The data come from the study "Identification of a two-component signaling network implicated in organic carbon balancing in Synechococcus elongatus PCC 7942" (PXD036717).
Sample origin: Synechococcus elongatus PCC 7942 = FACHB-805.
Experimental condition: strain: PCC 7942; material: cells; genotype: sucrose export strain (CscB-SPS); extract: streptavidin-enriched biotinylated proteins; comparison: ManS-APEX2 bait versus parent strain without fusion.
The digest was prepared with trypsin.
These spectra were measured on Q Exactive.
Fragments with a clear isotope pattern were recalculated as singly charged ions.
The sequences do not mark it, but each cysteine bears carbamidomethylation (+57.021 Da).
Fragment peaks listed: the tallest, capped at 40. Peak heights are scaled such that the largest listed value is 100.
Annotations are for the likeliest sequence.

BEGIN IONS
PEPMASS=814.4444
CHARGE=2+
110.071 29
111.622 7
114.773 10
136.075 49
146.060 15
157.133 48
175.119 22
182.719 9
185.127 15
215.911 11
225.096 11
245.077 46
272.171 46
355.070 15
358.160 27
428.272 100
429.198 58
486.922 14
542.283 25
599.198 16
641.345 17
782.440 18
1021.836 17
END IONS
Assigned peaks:
y3: 428.272
b4: 429.198
a2: 157.133
y2: 272.171
internal DE: 245.077
internal IDE: 358.160
b5: 542.283
y1: 175.119
prec-CH4SO++: 782.440
b6: 641.345
b2: 185.127
Likeliest peptide: AIDELVVVVM(+15.99)DRPR (very high, 99%)
Molecular formula: C70H122N20O22S; Calculated monoisotopic mass: 1626.8763 Da; Explained intensity: 68%; Bond coverage: 7 of 13; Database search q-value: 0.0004; Protein: D-fructose 1,6-bisphosphatase class 2/sedoheptulose 1,7-bisphosphatase (Synpcc7942_0505, Q31QY2); Taxon: Synechococcus elongatus; Observed mass: 1626.874 Da; Order not fixed by the main ion series: A1-I2, D3-E4, V7-D11